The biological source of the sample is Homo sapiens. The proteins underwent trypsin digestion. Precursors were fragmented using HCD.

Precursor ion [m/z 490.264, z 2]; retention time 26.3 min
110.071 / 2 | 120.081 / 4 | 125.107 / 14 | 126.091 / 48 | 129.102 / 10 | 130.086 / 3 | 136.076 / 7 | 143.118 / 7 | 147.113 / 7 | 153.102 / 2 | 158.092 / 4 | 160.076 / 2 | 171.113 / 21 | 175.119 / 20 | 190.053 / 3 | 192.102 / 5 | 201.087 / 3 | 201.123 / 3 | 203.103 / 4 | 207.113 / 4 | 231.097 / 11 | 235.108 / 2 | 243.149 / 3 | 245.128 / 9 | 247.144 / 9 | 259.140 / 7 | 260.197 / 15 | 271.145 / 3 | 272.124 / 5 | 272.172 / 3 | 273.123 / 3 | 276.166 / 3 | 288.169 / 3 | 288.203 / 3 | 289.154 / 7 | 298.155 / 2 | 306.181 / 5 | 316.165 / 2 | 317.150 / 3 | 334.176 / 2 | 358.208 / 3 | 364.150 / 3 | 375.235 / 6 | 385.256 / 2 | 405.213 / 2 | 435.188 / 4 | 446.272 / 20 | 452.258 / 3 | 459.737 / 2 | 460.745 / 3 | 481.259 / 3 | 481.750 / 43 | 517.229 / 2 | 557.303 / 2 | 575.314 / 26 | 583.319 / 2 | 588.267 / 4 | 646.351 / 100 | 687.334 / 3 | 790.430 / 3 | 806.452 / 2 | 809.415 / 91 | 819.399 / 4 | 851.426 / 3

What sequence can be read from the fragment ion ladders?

A precursor at m/z 490.264 with charge 2+ means a neutral mass of 978.513 Da.

y fragments, read from the C-terminus, starting with one water and one proton (19.018):
y1 175.119: +156.101 = R
y2 276.166: +101.047 = T
y3 375.235: +99.069 = V
y4 446.272: +71.037 = A
y5 575.314: +129.042 = E
y6 646.351: +71.037 = A
y7 809.415: +163.064 = Y
The last y ion falls 170.11 short of MH+, which corresponds to perhaps A + V, or G + L/I (order unknown)

Stepping through the b ions from the N-terminus, beginning from a proton (1.007):
b ion 171.113: +170.106 = perhaps A + V, or G + L/I (order unknown)
b ion 334.176: +163.063 = Y
b ion 405.213: +71.037 = A

From these steps alone: (170.106 Da)YAEAVTR.

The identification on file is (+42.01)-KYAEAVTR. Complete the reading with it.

170.106 = (+42.01)-K (calculated 170.106)
The peptide's calculated mass is 978.513 Da.

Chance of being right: 99%
Assigned peaks: 136.076: Y immonium; 143.118: a(1); 158.092: y(1)-NH3; 171.113: b(1); 175.119: y(1); 201.087: AE internal; 201.123: VT internal; 207.113: YA-CO internal; 235.108: YA internal; 259.140: y(2)-NH3; 272.124: AEA internal; 276.166: y(2); 306.181: a(2); 316.165: b(2)-H2O; 317.150: b(2)-NH3; 334.176: b(2); 358.208: y(3)-NH3; 364.150: YAE internal; 375.235: y(3); 405.213: b(3); 435.188: YAEA internal; 446.272: y(4); 481.259: p-H2O++; 481.750: p-NH3++; 517.229: b(4)-NH3; 557.303: y(5)-H2O; 575.314: y(5); 588.267: b(5)-NH3; 646.351: y(6); 687.334: b(6)-NH3; 809.415: y(7)